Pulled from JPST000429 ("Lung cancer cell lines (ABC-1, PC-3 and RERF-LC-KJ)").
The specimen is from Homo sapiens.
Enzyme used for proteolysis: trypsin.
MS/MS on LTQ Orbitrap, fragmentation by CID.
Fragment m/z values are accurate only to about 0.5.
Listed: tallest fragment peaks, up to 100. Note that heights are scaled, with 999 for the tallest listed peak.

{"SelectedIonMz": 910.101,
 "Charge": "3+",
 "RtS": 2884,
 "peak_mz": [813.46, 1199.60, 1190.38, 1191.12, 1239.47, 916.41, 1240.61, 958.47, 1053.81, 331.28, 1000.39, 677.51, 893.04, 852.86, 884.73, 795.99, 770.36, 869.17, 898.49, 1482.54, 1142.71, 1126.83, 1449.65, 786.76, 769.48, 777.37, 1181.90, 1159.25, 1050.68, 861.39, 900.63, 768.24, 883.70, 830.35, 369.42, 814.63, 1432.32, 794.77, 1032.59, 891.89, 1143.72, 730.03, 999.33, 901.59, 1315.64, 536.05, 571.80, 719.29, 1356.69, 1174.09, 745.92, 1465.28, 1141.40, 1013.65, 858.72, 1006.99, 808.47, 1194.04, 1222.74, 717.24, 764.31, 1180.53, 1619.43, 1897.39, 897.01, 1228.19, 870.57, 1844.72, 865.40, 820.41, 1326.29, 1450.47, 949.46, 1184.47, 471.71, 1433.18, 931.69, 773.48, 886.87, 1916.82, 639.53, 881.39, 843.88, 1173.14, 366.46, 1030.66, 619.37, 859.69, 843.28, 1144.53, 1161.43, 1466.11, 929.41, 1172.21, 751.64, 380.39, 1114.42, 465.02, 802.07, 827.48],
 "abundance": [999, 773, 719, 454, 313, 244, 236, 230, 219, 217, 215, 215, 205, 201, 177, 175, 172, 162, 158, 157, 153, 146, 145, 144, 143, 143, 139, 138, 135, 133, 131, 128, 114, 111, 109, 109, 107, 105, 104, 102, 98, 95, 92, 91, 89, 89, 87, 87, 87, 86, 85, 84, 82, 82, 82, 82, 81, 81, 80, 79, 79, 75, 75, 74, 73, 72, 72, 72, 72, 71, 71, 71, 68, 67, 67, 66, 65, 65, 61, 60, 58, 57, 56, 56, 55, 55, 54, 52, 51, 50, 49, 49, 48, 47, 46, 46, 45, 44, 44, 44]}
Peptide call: QGAESDQAEPIIC[+71.0371]SSGAEAPANSLPSK
Estimated probability: 90%
Protein: Mitochondrial antiviral-signaling protein (MAVS, Q7Z434); Protein's organism: Homo sapiens; Measured neutral mass: 2727.281 Da
Assigned peaks: 331.28 y3; 769.48 b8-H2O; 770.36 b8-NH3; 794.77 b15(2+); 802.07 y16(2+); 813.46 y8; 814.63 y8 isotope; 858.72 y17(2+) or b17(2+); 884.73 y9; 916.41 b9; 949.46 b19-H2O(2+); 958.47 b19(2+); 1006.99 b20(2+) or y20(2+); 1013.65 y10; 1141.40 y12; 1172.21 y23(2+); 1190.38 b24-H2O(2+); 1199.60 b24(2+); 1239.47 b12 or b25-H2O(2+); 1315.64 y14; 1844.72 b18